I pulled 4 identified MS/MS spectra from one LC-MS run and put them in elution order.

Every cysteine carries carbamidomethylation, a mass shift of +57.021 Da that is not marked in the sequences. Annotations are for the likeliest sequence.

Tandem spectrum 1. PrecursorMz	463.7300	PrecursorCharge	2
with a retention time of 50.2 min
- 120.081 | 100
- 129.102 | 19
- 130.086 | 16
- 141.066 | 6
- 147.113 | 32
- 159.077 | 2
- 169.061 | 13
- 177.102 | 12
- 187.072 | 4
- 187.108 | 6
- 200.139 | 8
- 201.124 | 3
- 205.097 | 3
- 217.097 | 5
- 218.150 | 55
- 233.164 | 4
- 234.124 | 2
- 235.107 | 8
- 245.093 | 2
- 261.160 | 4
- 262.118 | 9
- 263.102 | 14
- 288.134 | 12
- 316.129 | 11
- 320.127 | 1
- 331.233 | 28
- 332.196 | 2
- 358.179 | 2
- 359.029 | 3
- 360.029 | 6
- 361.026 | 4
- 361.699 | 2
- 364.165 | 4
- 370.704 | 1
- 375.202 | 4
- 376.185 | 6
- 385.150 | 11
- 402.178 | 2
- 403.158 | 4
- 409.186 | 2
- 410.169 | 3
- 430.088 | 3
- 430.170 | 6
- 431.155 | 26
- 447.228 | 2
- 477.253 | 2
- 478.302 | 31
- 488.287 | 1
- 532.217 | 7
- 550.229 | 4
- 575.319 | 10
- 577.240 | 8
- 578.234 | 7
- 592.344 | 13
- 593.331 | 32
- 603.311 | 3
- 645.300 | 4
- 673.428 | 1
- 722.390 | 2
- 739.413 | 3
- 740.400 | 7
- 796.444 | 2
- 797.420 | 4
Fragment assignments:
120.081	imm. F
129.102	y1-H2O
130.086	y1-NH3
147.113	y1
159.077	a2
169.061	b2-H2O
177.102	GF-CO internal
187.072	b2
200.139	y2-H2O
201.124	y2-NH3
205.097	GF internal
218.150	y2
233.164	FL-CO internal
235.107	FN[+0.9840]-CO internal
261.160	FL internal
263.102	FN[+0.9840] internal
316.129	b3-H2O
320.127	GFN[+0.9840] internal
331.233	y3
332.196	FLA internal
370.704	y6^2
376.185	N[+0.9840]FL internal
410.169	FN[+0.9840]F internal
431.155	b4-H2O
478.302	y4
593.331	y5
740.400	y6
797.420	y7
Best hit: EGFN[+0.9840]FLAK (confidence 90%)
Calculated mass: 925.4545 Da
Precursor mass error: -9.8 ppm
Share of listed intensity explained: 73%

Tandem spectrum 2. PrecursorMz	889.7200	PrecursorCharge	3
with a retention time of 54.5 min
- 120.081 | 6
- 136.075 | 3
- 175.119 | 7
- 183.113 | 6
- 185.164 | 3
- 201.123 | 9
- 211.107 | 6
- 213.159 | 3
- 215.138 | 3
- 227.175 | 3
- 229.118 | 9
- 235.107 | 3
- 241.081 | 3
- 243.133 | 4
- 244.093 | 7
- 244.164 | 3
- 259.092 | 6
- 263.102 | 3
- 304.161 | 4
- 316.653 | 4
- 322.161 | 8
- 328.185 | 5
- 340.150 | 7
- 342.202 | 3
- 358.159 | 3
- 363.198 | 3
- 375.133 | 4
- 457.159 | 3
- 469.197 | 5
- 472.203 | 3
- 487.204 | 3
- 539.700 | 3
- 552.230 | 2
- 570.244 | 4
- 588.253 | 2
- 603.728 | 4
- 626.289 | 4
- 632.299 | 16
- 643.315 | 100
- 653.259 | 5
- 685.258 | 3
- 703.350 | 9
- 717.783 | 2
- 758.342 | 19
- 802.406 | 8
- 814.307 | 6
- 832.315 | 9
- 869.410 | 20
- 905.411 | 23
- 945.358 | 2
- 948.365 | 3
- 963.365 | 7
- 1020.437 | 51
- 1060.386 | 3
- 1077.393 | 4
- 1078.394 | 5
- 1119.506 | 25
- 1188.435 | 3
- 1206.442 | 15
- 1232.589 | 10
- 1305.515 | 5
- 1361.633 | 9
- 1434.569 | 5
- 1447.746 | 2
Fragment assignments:
120.081	imm. F
175.119	y1
185.164	LV-CO internal
201.123	a2
211.107	b2-H2O
213.159	LV internal
215.138	EL-CO internal
229.118	b2
235.107	DF-CO internal
241.081	EE-H2O internal
243.133	EL internal
244.093	DQ internal
259.092	EE internal
263.102	DF internal
304.161	y2
322.161	y5^2
328.185	LVD internal
340.150	b3-H2O
342.202	VEL internal
358.159	b3
375.133	MDQ internal
469.197	b4-H2O
472.203	DQVE internal
487.204	b4
570.244	b5-H2O
588.253	b5
626.289	y5-NH3
643.315	y5
758.342	y6
814.307	b7-H2O
832.315	b7
905.411	y7
945.358	b8-H2O
963.365	b8
1020.437	y8
1060.386	b9-H2O
1078.394	b9
1119.506	y9
1188.435	b10-H2O
1206.442	b10
1232.589	y10
1305.515	b11
1361.633	y11
1434.569	b12
Best hit: EVEETDEMDQVELVDFDPNQER picked at isotope +1 (confidence 90%)
Calculated mass: 2665.1337 Da
Share of listed intensity explained: 80%

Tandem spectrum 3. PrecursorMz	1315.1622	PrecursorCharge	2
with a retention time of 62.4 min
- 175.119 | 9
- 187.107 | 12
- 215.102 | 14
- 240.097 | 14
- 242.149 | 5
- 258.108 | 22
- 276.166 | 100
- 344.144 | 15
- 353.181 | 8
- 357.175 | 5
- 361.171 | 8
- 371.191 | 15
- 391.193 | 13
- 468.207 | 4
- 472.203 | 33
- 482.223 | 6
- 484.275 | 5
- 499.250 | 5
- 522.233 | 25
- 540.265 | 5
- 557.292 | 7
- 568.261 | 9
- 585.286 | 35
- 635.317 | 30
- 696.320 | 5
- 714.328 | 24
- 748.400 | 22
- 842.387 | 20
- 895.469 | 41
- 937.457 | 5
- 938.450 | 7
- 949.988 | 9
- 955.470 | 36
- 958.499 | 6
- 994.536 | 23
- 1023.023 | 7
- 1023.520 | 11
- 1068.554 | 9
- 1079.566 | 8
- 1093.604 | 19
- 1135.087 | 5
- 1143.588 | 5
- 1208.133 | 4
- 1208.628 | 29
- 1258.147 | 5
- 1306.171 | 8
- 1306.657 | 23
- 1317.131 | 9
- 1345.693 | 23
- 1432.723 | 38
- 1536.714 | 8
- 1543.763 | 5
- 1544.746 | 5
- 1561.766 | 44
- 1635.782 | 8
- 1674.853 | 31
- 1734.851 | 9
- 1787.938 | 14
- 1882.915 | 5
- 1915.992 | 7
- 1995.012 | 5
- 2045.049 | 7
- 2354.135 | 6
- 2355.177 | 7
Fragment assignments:
175.119	y1
187.107	a2
215.102	b2
240.097	EQ-H2O internal
242.149	QL internal
258.108	EQ internal
276.166	y2
344.144	b3
353.181	EQL-H2O internal
357.175	VEQ internal
371.191	EQL internal
391.193	y3
472.203	b4
484.275	LEQL internal
499.250	QLEQ internal
522.233	y4
557.292	a5
568.261	b5-NH3
585.286	b5
635.317	y5
696.320	b6-H2O
714.328	b6
748.400	y6
842.387	b7
895.469	y7
937.457	b8-H2O
938.450	b8-NH3
949.988	y16-NH3^2
955.470	b8
958.499	y16^2
994.536	y8
1023.023	y17^2
1023.520	y17^2 iso1
1068.554	b9
1079.566	y18^2
1093.604	y9
1135.087	y19-NH3^2
1143.588	y19^2
1208.628	y10
1306.657	precursor-NH3^2
1345.693	y11
1432.723	y12
1536.714	b13
1543.763	y13-H2O
1544.746	y13-NH3
1561.766	y13
1635.782	b14
1674.853	y14
1734.851	b15
1787.938	y15
1915.992	y16
1995.012	b17
2045.049	y17
2354.135	b20
Best hit: DVEQLEQLIESHDVVFLLMDTR (confidence 99%)
Calculated mass: 2628.3105 Da
Precursor mass error: -0.3 ppm
Share of listed intensity explained: 94%

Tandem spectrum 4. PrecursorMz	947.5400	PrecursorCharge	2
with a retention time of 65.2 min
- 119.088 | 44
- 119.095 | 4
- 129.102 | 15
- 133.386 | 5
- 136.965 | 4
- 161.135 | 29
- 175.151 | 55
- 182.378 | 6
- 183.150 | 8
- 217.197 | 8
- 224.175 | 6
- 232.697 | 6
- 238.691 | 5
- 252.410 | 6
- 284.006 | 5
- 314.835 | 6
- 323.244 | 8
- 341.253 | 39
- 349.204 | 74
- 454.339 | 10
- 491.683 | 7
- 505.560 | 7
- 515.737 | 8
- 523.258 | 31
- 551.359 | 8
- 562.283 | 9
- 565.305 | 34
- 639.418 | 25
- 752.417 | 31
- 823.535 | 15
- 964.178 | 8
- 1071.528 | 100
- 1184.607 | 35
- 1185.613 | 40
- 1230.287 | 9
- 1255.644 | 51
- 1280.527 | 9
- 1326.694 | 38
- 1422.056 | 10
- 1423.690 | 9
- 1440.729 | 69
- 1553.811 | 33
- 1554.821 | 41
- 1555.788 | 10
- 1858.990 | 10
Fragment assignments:
224.175	b2-H2O
323.244	b3-H2O
341.253	b3
454.339	b4
551.359	b5-NH3
639.418	b6
752.417	y6
823.535	b8
1071.528	y9
1184.607	y10
1185.613	y10 iso1
1255.644	y11
1326.694	y12
1423.690	y13-NH3
1440.729	y13
1553.811	y14
1554.821	y14 iso1
Best hit: KLVINAALGFDTFVVMR (confidence 90%)
Calculated mass: 1893.0546 Da
Precursor mass error: +5.7 ppm
Share of listed intensity explained: 56%

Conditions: Sample source (organism): Homo sapiens. The protease used was trypsin. Which fragmentation method? HCD.